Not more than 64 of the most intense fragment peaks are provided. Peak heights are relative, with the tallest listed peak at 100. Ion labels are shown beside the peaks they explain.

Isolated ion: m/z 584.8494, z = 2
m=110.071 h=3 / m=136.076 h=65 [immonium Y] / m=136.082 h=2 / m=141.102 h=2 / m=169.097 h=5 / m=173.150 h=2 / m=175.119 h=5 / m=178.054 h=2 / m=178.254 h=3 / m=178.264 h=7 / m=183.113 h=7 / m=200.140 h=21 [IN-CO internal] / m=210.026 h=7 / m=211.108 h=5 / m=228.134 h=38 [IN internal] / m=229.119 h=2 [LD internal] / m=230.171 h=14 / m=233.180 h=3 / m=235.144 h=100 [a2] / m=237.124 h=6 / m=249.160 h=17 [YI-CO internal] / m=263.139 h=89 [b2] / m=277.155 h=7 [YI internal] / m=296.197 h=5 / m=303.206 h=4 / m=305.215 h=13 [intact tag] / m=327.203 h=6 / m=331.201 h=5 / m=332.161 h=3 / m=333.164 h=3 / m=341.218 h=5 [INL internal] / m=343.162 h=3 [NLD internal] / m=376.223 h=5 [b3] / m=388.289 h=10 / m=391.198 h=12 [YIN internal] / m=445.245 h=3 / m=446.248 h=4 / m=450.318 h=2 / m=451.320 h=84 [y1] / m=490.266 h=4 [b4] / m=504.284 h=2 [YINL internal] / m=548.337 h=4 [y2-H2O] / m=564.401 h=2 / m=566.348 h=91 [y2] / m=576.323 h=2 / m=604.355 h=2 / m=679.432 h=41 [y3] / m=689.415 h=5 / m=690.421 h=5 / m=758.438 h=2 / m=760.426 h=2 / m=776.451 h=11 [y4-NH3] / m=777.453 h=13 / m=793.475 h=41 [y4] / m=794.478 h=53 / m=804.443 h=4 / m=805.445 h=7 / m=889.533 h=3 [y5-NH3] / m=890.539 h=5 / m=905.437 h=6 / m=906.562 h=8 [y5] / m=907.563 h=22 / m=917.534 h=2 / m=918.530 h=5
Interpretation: VYINLDK[TMTpro], 95%
Error: +1.6 ppm
Share of listed intensity explained: 73%
Bond coverage: 5 of 6
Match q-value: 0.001
Protein: NADH dehydrogenase [ubiquinone] iron-sulfur protein 6, mitochondrial (Ndufs6, P52503)
Position in protein: 91-97
Protein's organism: Mus musculus
Measured neutral mass: 1167.684 Da

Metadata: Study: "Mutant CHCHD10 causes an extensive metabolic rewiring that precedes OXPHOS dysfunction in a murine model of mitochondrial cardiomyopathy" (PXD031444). The sample is from Mus musculus. Conditions of this sample: material: heart. The proteins had been digested by trypsin. Data were collected with HCD fragmentation on Orbitrap Fusion Lumos.